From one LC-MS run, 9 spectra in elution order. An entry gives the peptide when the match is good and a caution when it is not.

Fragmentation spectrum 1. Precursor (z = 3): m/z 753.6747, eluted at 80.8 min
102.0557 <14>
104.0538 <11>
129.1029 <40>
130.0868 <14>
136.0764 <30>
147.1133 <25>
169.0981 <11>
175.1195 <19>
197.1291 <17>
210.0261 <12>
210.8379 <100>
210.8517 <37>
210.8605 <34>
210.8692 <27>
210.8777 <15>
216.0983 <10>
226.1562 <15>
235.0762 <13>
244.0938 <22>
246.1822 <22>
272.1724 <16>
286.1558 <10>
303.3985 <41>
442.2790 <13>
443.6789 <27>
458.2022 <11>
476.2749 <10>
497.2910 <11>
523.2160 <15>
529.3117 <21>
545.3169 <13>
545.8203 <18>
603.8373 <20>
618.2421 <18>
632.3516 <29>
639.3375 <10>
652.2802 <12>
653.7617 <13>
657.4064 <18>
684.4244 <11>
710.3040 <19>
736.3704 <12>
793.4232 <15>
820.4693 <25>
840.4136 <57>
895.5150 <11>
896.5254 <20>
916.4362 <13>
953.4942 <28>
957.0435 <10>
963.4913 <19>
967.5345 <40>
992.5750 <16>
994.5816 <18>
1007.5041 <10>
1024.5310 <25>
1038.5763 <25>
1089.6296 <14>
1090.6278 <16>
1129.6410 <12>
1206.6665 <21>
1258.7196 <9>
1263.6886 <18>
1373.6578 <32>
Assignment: M(ox)SGHGREN(deam)GEYALSNYTEVK 0.85
Formula: C94H143N27O36S | Precursor error: +5.0 ppm | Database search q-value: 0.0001
Fragment ions: y1+ +K (147.1133), y2+ +V (246.1822), y4+ +TE (476.2749), y5+ +Y (639.3375), y7+ +SN (840.4136), y8+ +L (953.4942), y9+ +A (1024.5310), y12+ +GEY (1373.6578), b2+ +M(ox)S (235.0762), b8++ (443.6789), b11++ +GEY (618.2421), b12++ +A (653.7617), b13++ +L (710.3040), y1-H2O+ (129.1029), y1-NH3+ (130.0868), y9-NH3+ (1007.5041), GREN(deam) internal (458.2022), immonium E (102.0557), immonium M (104.0538), immonium Y (136.0764)

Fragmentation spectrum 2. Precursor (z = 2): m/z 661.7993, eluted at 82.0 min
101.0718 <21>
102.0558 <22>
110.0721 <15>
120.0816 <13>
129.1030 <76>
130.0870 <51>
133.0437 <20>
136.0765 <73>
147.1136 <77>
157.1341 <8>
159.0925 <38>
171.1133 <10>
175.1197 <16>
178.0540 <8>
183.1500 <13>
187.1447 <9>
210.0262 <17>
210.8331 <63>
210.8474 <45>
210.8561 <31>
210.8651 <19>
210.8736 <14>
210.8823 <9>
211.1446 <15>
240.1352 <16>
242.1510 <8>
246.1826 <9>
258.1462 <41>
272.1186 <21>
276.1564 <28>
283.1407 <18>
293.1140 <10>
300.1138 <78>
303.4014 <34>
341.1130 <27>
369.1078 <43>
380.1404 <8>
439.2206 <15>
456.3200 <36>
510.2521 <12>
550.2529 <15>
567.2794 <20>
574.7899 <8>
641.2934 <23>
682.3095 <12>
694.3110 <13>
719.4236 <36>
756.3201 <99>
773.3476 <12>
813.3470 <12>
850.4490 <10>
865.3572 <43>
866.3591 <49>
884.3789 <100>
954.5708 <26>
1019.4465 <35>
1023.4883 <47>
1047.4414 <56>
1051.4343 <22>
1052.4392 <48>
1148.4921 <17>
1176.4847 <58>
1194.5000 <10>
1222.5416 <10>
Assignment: C(pyrocam)RPLMDQYEK 0.75
Fragment ions: y1+ +K (147.1136), y2+ +E (276.1564), y3+ +Y (439.2206), y4+ +Q (567.2794), y5+ +D (682.3095), y6+ +M (813.3470), y8+ +PL (1023.4883), b2+ +C(pyrocam)R (300.1138), b4+ +PL (510.2521), b5+ +M (641.2934), b6+ +D (756.3201), b7+ +Q (884.3789), b8+ +Y (1047.4414), b9+ +E (1176.4847), y1-H2O+ (129.1030), y1-NH3+ (130.0870), y2-H2O+ (258.1462), y4-NH3+ (550.2529), b3-NH3+ (380.1404), a2+ (272.1186), a8+ (1019.4465), a9+ (1148.4921), PL-CO internal (183.1500), PL internal (211.1446), YE internal (293.1140), immonium Q (101.0718), immonium E (102.0558), immonium Y (136.0765)

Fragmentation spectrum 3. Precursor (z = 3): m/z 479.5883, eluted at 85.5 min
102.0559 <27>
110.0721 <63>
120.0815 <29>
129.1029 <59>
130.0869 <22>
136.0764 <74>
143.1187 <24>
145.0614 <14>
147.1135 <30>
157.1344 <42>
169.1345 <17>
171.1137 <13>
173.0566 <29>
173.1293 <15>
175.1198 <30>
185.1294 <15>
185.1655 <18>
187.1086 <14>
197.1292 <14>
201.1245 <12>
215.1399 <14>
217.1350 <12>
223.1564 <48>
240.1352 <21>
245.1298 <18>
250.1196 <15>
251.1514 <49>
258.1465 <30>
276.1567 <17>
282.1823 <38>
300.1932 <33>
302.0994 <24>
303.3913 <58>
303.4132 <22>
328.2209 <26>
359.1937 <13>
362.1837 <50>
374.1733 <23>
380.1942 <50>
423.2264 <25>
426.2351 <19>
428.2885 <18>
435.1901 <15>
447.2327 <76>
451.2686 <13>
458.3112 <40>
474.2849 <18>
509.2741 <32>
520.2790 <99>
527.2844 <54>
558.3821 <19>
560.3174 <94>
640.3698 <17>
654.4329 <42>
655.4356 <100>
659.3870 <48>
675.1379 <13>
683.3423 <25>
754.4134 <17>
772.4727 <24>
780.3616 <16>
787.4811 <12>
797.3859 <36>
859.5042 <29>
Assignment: KEPATINYPFEK 0.99
Formula: C67H101N15O20 | Precursor error: +5.8 ppm | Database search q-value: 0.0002 | Specificity: one end was not made by the enzyme
Fragment ions: y1+ +K (147.1135), y2+ +E (276.1567), y3+ +F (423.2264), y4+ +P (520.2790), y5+ +Y (683.3423), y6+ +N (797.3859), b2+ +KE (258.1465), b4+ +PA (426.2351), b5+ +T (527.2844), b6+ +I (640.3698), b7+ +N (754.4134), y1-H2O+ (129.1029), y1-NH3+ (130.0869), y6-NH3+ (780.3616), b2-H2O+ (240.1352), b5-H2O+ (509.2741), PFE internal (374.1733), immonium E (102.0559), immonium F (120.0815), immonium Y (136.0764)

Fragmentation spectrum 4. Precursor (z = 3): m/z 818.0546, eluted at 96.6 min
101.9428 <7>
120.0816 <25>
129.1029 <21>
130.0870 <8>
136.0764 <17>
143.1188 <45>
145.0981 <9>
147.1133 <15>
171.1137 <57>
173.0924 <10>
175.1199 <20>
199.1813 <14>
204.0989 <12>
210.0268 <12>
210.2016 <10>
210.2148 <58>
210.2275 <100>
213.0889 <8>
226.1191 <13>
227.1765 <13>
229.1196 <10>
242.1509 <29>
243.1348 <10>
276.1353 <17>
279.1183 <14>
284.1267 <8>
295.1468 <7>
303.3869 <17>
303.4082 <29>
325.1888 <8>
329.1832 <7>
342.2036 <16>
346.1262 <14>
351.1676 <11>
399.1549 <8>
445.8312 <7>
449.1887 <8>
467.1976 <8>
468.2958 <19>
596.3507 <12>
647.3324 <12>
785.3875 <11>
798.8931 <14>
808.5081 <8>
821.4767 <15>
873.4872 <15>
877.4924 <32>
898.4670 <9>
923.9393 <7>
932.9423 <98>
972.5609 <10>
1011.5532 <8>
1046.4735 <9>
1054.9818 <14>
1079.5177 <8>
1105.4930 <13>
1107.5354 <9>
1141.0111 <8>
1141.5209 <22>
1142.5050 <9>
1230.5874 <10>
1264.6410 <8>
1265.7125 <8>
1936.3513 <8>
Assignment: VAATEDPGDVEEEEFLSNSTRR at M+1 0.60
Fragment ions: y1+ +R (175.1199), y16++ (932.9423), y18++ +ED (1054.9818), y19++ +T (1105.4930), y20++ +A (1141.0111), b2+ +VA (171.1137), b3+ +A (242.1509), y16-H2O++ (923.9393), y18-NH3++ (1046.4735), b4-H2O+ (325.1888), a2+ (143.1188), TED internal (346.1262), EDPG internal (399.1549), immonium F (120.0816), y20++ 13C (1141.5209)

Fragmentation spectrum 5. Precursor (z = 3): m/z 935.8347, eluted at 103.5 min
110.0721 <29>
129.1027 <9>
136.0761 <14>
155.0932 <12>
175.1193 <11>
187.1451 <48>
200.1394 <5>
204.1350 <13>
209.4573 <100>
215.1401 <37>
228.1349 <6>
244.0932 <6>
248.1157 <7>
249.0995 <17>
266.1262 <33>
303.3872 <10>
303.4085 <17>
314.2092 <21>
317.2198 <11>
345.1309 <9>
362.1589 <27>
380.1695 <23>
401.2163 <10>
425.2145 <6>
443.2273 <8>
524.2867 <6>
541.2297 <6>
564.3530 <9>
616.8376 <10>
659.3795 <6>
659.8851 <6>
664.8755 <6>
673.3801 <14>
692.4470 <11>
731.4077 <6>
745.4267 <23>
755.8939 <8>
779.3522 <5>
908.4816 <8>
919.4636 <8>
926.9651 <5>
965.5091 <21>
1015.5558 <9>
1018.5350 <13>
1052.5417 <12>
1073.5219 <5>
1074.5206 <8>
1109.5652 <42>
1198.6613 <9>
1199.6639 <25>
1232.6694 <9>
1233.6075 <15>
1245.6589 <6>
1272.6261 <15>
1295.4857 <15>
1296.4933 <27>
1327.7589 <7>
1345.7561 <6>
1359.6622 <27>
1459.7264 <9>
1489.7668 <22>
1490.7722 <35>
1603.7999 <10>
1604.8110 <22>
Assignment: TIVLHKPAENEIVSYGSGYGGNSLLGK at M+2 0.99
Formula: C125H199N33O40 | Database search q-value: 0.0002
Fragment ions: y2+ +GK (204.1350), y3+ +L (317.2198), y8+ (745.4267), y9+ +Y (908.4816), y10+ +G (965.5091), y11+ +S (1052.5417), y12+ +G (1109.5652), y13+ +Y (1272.6261), y14+ +S (1359.6622), b2+ +TI (215.1401), b3+ +V (314.2092), b5+ +LH (564.3530), b6+ +K (692.4470), b11+ (1232.6694), b11++ (616.8376), b12+ +I (1345.7561), b12++ (673.3801), y1-H2O+ (129.1027), a2+ (187.1451), PAENE internal (541.2297), immonium H (110.0721), immonium Y (136.0761)

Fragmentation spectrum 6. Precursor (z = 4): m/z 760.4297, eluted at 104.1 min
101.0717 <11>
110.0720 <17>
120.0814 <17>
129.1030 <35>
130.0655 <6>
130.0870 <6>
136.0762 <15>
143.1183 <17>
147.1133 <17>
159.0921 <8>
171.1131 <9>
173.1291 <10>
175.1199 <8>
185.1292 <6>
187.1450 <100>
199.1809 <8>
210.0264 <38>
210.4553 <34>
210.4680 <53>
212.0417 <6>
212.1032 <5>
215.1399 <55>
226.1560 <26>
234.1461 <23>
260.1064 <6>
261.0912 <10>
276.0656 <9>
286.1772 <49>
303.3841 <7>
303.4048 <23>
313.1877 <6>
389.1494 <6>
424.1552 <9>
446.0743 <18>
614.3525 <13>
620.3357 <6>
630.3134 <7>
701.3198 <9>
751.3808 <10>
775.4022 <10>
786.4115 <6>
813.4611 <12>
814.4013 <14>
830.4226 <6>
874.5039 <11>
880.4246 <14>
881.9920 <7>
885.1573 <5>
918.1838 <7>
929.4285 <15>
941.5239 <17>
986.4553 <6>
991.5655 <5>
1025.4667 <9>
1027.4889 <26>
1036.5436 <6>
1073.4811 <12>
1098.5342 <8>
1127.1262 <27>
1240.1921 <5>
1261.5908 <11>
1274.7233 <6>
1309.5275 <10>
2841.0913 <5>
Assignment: TLAVSSPKPFVFHVELHRPSKFNAISK at M+2 0.90
Formula: C142H222N38O36 | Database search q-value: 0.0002
Fragment ions: y1+ +K (147.1133), y2+ +S (234.1461), y9+ (991.5655), y14++ (813.4611), y15++ +H (881.9920), y19++ (1127.1262), y25+++ (941.5239), b2+ +TL (215.1399), b3+ +A (286.1772), b12+ (1274.7233), y1-H2O+ (129.1030), y1-NH3+ (130.0870), a2+ (187.1450), SPK internal (313.1877), immonium H (110.0720), immonium F (120.0814)

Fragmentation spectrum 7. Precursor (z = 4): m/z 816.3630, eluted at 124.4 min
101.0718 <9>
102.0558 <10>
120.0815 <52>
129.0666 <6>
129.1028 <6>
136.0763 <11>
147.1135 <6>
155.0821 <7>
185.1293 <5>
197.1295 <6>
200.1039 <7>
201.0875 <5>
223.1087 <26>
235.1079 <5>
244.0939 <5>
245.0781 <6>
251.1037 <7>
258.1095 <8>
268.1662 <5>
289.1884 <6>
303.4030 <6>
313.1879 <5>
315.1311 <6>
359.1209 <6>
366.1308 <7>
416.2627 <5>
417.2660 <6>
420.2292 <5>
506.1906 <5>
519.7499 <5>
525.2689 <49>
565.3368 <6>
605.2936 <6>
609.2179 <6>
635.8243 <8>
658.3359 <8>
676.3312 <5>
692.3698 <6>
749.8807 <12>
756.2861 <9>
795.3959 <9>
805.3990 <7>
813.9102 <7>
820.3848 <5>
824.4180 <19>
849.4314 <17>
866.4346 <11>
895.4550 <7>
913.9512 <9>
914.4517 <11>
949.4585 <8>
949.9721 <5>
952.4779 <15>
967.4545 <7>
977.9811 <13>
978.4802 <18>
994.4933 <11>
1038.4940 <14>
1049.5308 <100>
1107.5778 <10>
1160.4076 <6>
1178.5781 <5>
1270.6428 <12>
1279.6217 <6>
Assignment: SYDENFSSDDFGAEAQDIYIQAHTHMAAK at M+1 0.99
Formula: C141H201N37O51S | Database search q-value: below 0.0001
Fragment ions: y1+ +K (147.1135), y3+ +AA (289.1884), y4+ +M (420.2292), y6+ +TH (658.3359), y7+ +H (795.3959), y8+ +A (866.4346), y9+ +Q (994.4933), y10+ +I (1107.5778), y11+ +Y (1270.6428), y11++ (635.8243), y12++ +I (692.3698), y13++ +D (749.8807), y14++ +Q (813.9102), y15++ +A (849.4314), y16++ +E (913.9512), y18++ +GA (977.9811), b2+ +SY (251.1037), b3+ +D (366.1308), b5+ +EN (609.2179), b6+ +F (756.2861), b10+ (1160.4076), y1-H2O+ (129.1028), y14-NH3++ (805.3990), a2+ (223.1087), GA internal (129.0666), AQ internal (200.1039), AE internal (201.0875), FS internal (235.1079), EN internal (244.0939), DE internal (245.0781), GAE internal (258.1095), IQA internal (313.1879), AQD internal (315.1311), DEN internal (359.1209), DENF internal (506.1906), immonium Q (101.0718), immonium E (102.0558), immonium F (120.0815), immonium Y (136.0763), y16++ 13C (914.4517), y18++ 13C (978.4802)

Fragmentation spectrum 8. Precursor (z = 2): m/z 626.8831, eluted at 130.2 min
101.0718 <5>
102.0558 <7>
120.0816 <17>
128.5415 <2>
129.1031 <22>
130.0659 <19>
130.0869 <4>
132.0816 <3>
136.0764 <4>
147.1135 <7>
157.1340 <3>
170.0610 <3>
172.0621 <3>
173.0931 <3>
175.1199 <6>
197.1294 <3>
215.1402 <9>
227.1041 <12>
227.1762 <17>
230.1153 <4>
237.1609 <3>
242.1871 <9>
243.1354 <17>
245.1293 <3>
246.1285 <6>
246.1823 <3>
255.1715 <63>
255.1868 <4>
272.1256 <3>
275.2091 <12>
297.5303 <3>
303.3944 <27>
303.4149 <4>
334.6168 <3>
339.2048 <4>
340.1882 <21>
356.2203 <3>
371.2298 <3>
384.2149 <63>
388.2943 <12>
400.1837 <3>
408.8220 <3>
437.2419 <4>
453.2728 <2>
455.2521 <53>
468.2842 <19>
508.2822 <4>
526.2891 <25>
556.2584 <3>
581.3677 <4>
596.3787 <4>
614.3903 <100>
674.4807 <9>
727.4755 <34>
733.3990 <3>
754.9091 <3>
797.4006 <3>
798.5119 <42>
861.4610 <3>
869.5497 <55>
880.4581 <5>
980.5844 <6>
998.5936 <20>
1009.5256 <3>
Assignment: (fo)-LLEAAIPELKK 0.90
Formula: C58H101N13O17 | Precursor error: +6.2 ppm | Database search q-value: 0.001
Fragment ions: y1+ +K (147.1135), y2+ +K (275.2091), y3+ +L (388.2943), y5+ +PE (614.3903), y6+ +I (727.4755), y7+ +A (798.5119), y8+ +A (869.5497), y9+ +E (998.5936), b2+ +(fo)-LL (255.1715), b3+ +E (384.2149), b4+ +A (455.2521), b5+ +A (526.2891), y1-H2O+ (129.1031), y1-NH3+ (130.0869), y5-H2O+ (596.3787), y9-H2O+ (980.5844), b2-H2O+ (237.1609), b4-H2O+ (437.2419), b5-H2O+ (508.2822), a2+ (227.1762), a3+ (356.2203), LE-CO internal (215.1402), PE internal (227.1041), LK internal (242.1871), LE internal (243.1354), EAA internal (272.1256), IPE internal (340.1882), ELK internal (371.2298), IPEL internal (453.2728), PELK internal (468.2842), immonium E (102.0558)

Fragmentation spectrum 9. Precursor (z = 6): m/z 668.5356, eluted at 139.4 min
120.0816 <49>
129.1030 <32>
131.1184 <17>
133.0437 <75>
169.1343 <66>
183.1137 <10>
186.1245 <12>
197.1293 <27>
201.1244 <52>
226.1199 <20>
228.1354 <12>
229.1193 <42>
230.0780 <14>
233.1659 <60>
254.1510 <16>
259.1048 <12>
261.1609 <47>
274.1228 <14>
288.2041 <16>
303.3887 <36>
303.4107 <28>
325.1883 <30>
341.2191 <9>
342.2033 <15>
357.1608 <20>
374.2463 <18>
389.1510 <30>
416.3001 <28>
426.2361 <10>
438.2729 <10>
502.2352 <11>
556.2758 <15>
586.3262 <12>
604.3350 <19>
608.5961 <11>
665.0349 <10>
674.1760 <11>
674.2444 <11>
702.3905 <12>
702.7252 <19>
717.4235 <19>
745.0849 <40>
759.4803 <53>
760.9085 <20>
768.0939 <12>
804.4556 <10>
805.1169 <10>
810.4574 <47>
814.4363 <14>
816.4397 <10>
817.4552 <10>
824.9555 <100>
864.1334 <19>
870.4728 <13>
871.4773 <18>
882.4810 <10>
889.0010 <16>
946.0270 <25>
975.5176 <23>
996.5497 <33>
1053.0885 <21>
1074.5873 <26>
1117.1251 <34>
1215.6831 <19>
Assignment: LFLTELSGNVIDLC(cam)PVGALTNKPYSFVARPWEIRK at M+2 0.90
Formula: C185H291N47O50S | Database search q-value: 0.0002
Fragment ions: y3+ +IRK (416.3001), y13++ (824.9555), y14++ +K (889.0010), y15++ +N (946.0270), y16++ +T (996.5497), y17++ +L (1053.0885), y17+++ (702.3905), y19++ +GA (1117.1251), y19+++ (745.0849), y21+++ +PV (810.4574), b2+ +LF (261.1609), b3+ +L (374.2463), b5+ +TE (604.3350), b6+ +L (717.4235), b7+ +S (804.4556), b9+ +GN (975.5176), b10+ +V (1074.5873), y1-H2O+ (129.1030), y13-NH3++ (816.4397), b5-H2O+ (586.3262), a2+ (233.1659), PV-CO internal (169.1343), LS-H2O internal (183.1137), PV internal (197.1293), LS internal (201.1244), VGA internal (228.1354), ID internal (229.1193), PVG internal (254.1510), SGN internal (259.1048), LC(cam) internal (274.1228), PVGA internal (325.1883), VGAL internal (341.2191), IDL internal (342.2033), C(cam)PV internal (357.1608), DLC(cam) internal (389.1510), PVGAL internal (438.2729), IDLC(cam) internal (502.2352), immonium F (120.0816), immonium C(cam) (133.0437), y17+++ 13C (702.7252)

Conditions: The biological material was derived from Drosophila melanogaster. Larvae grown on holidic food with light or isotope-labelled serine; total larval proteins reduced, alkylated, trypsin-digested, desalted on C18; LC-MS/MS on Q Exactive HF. The protein sample was treated with trypsin for digestion. Precursor fragmentation: HCD.